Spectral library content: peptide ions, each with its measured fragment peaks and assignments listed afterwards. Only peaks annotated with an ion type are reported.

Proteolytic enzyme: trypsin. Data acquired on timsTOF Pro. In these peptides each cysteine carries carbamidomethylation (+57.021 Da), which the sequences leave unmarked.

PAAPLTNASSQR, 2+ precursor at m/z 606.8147
```text
400.217 = 51 int(LTNA)
477.232 = 129 y(4)
478.734 = 60 y(9)-NH3++
487.253 = 56 y(9)++
522.765 = 84 y(10)++
548.277 = 95 y(5)
662.313 = 424 y(6)
763.362 = 620 y(7)
859.414 = 57 y(8)-NH3
876.447 = 427 y(8)
973.497 = 1000 y(9)
1044.530 = 176 y(10)
1115.565 = 186 y(11)
```
Certainty: 99%

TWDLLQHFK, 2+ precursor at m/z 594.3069
```text
260.135 = 541 a(2)
270.120 = 70 b(2)-H2O
285.131 = 173 int(HF)
288.135 = 80 b(2)
294.180 = 119 y(2)
302.109 = 78 int(WD)
403.155 = 422 b(3)
431.237 = 304 y(3)
535.278 = 95 y(8)-NH3++
542.270 = 94 y(4)-NH3
543.786 = 56 y(8)++
559.295 = 54 y(4)
672.372 = 352 y(5)
785.459 = 213 y(6)
882.491 = 54 y(7)-H2O
900.487 = 1000 y(7)
1086.570 = 65 y(8)
```
Certainty: 99%